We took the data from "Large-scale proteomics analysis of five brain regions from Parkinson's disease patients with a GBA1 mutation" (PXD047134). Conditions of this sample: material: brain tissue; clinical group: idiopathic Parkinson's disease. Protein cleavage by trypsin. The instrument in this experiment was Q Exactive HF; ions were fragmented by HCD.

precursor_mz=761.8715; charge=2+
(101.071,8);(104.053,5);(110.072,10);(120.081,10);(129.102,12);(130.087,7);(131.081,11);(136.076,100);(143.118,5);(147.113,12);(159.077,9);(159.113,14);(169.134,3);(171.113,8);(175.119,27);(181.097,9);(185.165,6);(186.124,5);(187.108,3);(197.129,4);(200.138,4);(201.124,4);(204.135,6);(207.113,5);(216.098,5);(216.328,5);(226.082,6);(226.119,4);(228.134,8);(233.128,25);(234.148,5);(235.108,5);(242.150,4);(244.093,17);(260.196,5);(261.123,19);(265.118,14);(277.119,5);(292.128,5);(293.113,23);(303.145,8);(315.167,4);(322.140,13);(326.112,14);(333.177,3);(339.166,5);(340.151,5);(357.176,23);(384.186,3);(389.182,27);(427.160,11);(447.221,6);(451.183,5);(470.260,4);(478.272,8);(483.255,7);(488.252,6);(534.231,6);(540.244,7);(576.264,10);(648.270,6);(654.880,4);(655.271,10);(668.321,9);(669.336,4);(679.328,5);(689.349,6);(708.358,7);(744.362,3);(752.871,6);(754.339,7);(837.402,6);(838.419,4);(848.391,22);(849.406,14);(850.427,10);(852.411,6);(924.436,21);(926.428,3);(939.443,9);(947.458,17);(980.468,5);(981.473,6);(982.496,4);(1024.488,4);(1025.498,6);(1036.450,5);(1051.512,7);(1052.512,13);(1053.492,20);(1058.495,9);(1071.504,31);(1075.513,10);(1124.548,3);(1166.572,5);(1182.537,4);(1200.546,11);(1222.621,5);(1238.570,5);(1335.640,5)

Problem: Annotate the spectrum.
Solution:
y(1) +K 147.113
y(2) +G 204.135
y(3) +E 333.177
y(4) +N 447.221
y(5) +E 576.264
y(6) +I 689.349
y(7) +Y 852.411
y(8) +S 939.443
y(9) +N 1053.492
y(10) +L 1166.572
b(2) +QD 244.093
b(3) +L 357.176
b(4) +L 470.260
y(1)-H2O 129.102
y(1)-NH3 130.087
y(2)-H2O 186.124
y(2)-NH3 187.108
y(3)-H2O 315.167
y(9)-NH3 1036.450
b(2)-H2O 226.082
b(3)-H2O 339.166
b(3)-NH3 340.151
a(1) 101.071
a(2) 216.098
parent-H2O++ 752.871
immonium Y 136.076

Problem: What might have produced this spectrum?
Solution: QDLLNSYIENEGK
ID confidence: 0.99

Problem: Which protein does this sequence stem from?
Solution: Heat shock 70 kDa protein 4L (HSPA4L, O95757), residues 594 to 606.